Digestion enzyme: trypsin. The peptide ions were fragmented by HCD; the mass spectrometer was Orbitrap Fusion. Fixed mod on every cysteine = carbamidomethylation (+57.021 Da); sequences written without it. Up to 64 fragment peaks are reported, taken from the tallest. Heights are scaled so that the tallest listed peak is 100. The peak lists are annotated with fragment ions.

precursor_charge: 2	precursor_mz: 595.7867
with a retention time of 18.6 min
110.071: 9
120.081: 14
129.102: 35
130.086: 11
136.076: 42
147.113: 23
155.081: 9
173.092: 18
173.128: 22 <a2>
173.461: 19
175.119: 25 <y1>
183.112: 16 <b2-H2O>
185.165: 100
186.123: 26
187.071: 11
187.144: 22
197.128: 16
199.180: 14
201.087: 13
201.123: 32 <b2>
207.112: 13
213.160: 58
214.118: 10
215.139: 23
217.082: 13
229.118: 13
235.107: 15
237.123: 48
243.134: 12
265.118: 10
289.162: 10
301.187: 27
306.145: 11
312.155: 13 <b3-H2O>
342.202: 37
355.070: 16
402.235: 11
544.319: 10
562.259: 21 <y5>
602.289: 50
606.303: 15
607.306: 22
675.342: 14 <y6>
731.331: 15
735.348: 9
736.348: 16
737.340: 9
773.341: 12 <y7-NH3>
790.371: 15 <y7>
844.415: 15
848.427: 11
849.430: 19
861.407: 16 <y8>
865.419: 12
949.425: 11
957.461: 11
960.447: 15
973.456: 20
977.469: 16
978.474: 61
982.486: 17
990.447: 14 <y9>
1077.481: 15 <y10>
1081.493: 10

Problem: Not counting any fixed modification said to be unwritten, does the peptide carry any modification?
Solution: No, there is none to report.

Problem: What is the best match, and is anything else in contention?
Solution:
- ISEADINDASR (99%)